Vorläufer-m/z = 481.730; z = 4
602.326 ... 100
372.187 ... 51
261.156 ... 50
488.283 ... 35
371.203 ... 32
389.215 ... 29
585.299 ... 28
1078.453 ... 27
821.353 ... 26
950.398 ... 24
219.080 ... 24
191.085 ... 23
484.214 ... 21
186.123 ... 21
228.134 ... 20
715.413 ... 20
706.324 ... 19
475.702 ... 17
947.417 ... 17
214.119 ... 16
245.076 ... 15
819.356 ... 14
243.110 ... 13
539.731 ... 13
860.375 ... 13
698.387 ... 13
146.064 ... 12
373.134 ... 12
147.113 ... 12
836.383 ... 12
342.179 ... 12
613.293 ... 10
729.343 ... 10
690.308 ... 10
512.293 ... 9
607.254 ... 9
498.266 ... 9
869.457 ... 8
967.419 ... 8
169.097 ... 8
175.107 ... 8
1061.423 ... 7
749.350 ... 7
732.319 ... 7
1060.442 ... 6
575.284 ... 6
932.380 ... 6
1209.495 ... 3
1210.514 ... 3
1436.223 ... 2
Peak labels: 147.11 y1+ +K; 261.16 y2+ +N; 389.22 y3+ +Q; 488.28 y4+ +V; 602.33 y5+ +N; 715.41 y6+ +L; 219.08 b2+ +MS; 607.25 b5+ +MKE; 706.32 b6+ +V; 821.35 b7+ +D; 950.40 b8+ +E; 475.70 b8++; 1078.45 b9+ +Q; 539.73 b9++; 1209.50 b10+ +M; 371.20 y3-H2O+; 372.19 y3-NH3+; 585.30 y5-NH3+; 698.39 y6-NH3+; 932.38 b8-H2O+; 1060.44 b9-H2O+; 1061.42 b9-NH3+; 191.09 a2+; 186.12 int(NV-CO); 214.12 int(NV); 228.13 int(LN); 243.11 int(QN); 245.08 int(DE); 342.18 int(NVQ); 373.13 int(DEQ)
Ranking:
1) MSMKEVDEQMLNVQNK, 0.99
PTMs: none
Molecular formula: C78H134N22O28S3
Matched intensity: 78%
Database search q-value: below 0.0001
Observed mass: 1922.891 Da

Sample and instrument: The sample was sourced from Mus musculus. Experimental condition: material: nuclear extract; extract: GFP-trap immunoprecipitate. Proteolytic enzyme: trypsin. Fragmentation: HCD; instrument: Q Exactive HF-X.